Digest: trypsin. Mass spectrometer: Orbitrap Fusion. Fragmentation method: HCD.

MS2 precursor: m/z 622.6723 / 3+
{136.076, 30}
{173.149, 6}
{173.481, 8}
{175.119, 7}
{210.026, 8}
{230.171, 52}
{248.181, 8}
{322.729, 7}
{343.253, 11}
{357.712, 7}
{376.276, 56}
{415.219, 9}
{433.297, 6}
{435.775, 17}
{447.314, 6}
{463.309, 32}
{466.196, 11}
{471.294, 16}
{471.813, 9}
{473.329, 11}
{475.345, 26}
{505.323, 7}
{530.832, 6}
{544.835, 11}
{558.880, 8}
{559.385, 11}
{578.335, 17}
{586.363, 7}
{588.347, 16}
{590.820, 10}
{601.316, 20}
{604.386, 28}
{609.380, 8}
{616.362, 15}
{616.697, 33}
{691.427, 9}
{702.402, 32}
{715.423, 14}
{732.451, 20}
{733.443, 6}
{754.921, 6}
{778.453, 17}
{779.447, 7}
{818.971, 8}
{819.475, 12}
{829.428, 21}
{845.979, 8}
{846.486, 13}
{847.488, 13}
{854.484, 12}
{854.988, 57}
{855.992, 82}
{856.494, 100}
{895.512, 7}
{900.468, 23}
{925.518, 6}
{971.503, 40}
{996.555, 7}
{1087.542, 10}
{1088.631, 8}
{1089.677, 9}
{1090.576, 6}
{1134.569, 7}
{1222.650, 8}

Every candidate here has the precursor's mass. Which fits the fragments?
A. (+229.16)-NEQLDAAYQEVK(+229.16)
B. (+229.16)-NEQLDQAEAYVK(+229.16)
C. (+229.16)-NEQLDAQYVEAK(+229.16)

A; (+229.16)-NEQLDAAYQEVK(+229.16). Matched ions (b and y): 10 for A, 4 for B and 5 for C.

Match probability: 99%
Peak assignments:
136.08 → Imm-Y
230.17 → tag ion
376.28 → y1
475.35 → y2
601.32 → b3
604.39 → y3
715.42 → y4-NH3
732.45 → y4
829.43 → b5
895.51 → y5
900.47 → b6
971.50 → b7
1134.57 → b8
Likely co-fragmented peptide: (+229.16)-GK(+229.16)PEAFSLDSK(+229.16)/3 at m/z 622.70, with y2 463.31, y3 578.34, y5 778.45, y6 925.52, y7 996.56, y9 1222.65